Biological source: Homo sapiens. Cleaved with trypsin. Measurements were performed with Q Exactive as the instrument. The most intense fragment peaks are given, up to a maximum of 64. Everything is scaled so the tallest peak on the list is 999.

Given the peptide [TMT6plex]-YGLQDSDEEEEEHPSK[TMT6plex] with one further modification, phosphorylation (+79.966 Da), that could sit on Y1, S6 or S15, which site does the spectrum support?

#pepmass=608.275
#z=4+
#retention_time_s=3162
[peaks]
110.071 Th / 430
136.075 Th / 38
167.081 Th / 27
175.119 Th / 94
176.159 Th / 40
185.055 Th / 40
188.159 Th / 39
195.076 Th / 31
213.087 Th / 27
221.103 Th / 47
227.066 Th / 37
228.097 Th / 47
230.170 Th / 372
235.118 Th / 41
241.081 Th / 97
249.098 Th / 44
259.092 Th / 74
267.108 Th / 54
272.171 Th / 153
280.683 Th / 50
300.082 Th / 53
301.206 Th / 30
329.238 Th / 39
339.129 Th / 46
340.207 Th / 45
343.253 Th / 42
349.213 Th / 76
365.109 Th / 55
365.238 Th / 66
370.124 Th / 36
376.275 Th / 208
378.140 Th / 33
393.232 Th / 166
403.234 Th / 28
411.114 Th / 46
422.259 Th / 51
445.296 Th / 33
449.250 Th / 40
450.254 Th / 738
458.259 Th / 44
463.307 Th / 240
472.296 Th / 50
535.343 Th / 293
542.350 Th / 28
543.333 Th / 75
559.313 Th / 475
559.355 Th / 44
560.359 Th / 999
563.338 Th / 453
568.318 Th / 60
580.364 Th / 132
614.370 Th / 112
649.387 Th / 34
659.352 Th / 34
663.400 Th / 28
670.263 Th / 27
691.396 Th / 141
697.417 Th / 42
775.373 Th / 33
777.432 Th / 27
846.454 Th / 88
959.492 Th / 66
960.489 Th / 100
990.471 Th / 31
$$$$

Modification at S6 explains b1 at 393.232, b2 at 450.254 and b3 at 563.338; modification at Y1 does not. Looking at y4++ at 349.213, y2 at 463.307 and y3 at 560.359, the match is with S6, not with S15. The peptide is [TMT6plex]-YGLQDS[Phospho]DEEEEEHPSK[TMT6plex]; the site is S6.

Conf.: 0.99
Ion assignments:
H immonium	110.07
Y immonium	136.08
intact tag	230.17
int. HP	235.12
int. EE-H2O	241.08
int. EH-H2O	249.10
int. EE	259.09
int. EH	267.11
y3-NH3++	272.17
y3++	280.68
y4-H2O++	340.21
y4++	349.21
a1	365.24
y1	376.28
b1	393.23
a2	422.26
y2-H2O	445.30
b2	450.25
y2	463.31
a3	535.34
y3-H2O	542.35
y3-NH3	543.33
y3	560.36
b3	563.34
a4	663.40
b4	691.40
y4	697.42
b7-H3PO4	990.47